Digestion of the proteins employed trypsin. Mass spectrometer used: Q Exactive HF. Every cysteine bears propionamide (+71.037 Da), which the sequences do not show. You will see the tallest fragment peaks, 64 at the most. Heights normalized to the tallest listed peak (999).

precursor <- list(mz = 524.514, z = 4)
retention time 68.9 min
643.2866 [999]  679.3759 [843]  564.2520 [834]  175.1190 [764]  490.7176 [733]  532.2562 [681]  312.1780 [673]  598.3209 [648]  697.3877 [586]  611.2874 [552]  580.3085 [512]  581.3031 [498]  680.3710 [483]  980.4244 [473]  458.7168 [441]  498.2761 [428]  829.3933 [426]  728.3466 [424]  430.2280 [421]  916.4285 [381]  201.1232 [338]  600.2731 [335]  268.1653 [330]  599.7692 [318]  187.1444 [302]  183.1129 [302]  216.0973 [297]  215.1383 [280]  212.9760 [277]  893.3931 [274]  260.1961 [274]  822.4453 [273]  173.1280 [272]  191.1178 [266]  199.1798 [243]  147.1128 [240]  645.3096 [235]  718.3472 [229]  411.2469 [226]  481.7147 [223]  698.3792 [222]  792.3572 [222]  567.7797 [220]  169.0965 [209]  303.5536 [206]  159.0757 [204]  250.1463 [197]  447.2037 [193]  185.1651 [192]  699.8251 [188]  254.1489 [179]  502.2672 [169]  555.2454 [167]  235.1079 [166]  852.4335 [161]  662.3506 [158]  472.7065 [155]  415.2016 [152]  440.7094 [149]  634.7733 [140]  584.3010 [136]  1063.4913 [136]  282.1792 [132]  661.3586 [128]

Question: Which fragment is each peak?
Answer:
- 175.1190: y1
- 312.1780: y2
- 411.2469: y3
- 498.2761: y4
- 645.3096: y5
- 792.3572: y6
- 893.3931: y7
- 447.2037: y7++
- 980.4244: y8
- 490.7176: y8++
- 564.2520: y9++
- 599.7692: y10++
- 643.2866: y11++
- 699.8251: y12++
- 215.1383: b2
- 430.2280: b4
- 598.3209: b6
- 697.3877: b7
- 728.3466: y6-CH4SO
- 829.3933: y7-CH4SO
- 415.2016: y7-CH4SO++
- 916.4285: y8-CH4SO
- 458.7168: y8-CH4SO++
- 481.7147: y8-H2O++
- 1063.4913: y9-CH4SO
- 532.2562: y9-CH4SO++
- 555.2454: y9-H2O++
- 611.2874: y11-CH4SO++
- 634.7733: y11-NH3++
- 580.3085: b6-H2O
- 581.3031: b6-NH3
- 679.3759: b7-H2O
- 680.3710: b7-NH3
- 187.1444: a2
- 159.0757: int SA
- 169.0965: int PA
- 173.1280: int IS-CO
- 183.1129: int IS-H2O
- 201.1232: int IS
- 216.0973: int TN
- 235.1079: int FS
- 268.1653: int PAV
- 600.2731: y10++ isotope

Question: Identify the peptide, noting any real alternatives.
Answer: LTNTPAVISAFSTM(+15.99)M(+15.99)SVHR (0.99)

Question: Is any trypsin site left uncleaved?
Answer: Count: 0.